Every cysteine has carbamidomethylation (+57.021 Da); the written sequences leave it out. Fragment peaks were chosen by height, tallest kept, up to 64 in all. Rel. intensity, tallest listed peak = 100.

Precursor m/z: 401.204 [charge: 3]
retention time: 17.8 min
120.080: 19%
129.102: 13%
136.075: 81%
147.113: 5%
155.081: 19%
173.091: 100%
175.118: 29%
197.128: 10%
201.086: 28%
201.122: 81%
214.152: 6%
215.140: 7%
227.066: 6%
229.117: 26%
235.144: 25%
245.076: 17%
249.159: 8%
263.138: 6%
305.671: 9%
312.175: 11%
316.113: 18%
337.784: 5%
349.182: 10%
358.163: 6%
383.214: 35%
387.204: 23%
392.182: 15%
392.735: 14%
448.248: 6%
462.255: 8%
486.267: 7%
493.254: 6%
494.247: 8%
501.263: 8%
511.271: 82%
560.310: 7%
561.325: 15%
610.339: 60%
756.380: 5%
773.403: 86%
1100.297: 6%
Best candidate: AEDIYVQAHR
Est. probability: 0.99
Modifications: none | Formula: C52H80N16O17 | Intensity explained: 81% | Cleavages seen: 8 of 9 | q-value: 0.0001 | Protein match: Large ribosomal subunit protein mL45 (mrpl-45, Q95Y71) | Location: 180-189
Labelled peaks:
ion	m/z
Y immonium	136.075
a2	173.091
y1	175.118
b2	201.086
internal-DI-CO	201.122
internal-ED-H2O	227.066
internal-DI	229.117
internal-YV-CO	235.144
internal-ED	245.076
internal-YV	263.138
y5^2	305.671
y2	312.175
b3	316.113
y3	383.214
y6^2	387.204
internal-DIY	392.182
y4-NH3	494.247
y8^2	501.263
y4	511.271
y5	610.339
y6-NH3	756.380
y6	773.403

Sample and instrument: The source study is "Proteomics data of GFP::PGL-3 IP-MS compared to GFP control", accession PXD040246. Derived from Caenorhabditis elegans. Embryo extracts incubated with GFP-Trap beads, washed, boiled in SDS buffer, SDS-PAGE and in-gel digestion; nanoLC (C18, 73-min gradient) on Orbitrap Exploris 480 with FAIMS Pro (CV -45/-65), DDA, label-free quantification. Sample details: material: embryos; treatment: heat stress (26 °C); extract: GFP-Trap immunoprecipitation. Enzyme: trypsin. Mass spectrometer Orbitrap Exploris 480, fragmentation HCD.